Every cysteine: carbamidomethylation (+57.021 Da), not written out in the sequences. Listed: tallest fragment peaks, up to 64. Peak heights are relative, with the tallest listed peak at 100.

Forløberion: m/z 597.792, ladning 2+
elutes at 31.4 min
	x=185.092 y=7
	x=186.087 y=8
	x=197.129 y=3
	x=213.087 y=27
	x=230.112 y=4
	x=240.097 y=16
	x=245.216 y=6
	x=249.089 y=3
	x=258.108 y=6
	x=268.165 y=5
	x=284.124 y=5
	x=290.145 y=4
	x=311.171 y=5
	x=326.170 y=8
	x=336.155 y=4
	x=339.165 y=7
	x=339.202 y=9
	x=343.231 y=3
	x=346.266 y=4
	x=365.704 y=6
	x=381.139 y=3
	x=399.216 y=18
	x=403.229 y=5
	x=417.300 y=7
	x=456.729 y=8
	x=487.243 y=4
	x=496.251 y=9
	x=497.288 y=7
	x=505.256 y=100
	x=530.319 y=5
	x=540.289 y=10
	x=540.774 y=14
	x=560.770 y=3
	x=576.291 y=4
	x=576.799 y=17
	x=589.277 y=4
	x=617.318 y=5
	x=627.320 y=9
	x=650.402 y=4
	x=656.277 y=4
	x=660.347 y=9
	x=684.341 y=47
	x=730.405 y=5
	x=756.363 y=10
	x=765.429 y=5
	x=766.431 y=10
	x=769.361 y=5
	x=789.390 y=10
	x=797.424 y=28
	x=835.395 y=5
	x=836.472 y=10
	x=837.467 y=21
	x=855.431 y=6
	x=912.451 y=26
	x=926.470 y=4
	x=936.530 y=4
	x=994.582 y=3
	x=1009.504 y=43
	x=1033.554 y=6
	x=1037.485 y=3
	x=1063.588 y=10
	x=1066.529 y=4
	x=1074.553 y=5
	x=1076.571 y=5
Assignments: 185.092 [int. PD-CO], 186.087 [b2], 213.087 [int. PD], 284.124 [int. APD], 290.145 [y2], 326.170 [int. PDL], 399.216 [y7^2], 403.229 [y3], 456.729 [y8^2], 496.251 [y9-H2O^2], 505.256 [y9^2], 540.289 [y4], 540.774 [y10^2], 589.277 [p-NH3^2], 627.320 [y5], 684.341 [y6], 797.424 [y7], 912.451 [y8], 1009.504 [y9]
Best hit: (carb)-AAPDLGSHLDR
Match probability: 90%
Modified residues: carbamylation on the N-terminus | Molecular formula: C49H79N17O18 | Protein match: Protein Shroom3 (SHROOM3, Q8TF72) | Residues: 708-718 | Residues whose order the peaks leave open: D10-R11

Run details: Derived from Homo sapiens. Recorded for this sample: strain: BT-474; material: cultured breast cancer cells; extract: full proteome, hydrophilic strong anion exchange fractionation; fraction: 9. Cleavage enzyme: trypsin. Fragmentation was done with HCD.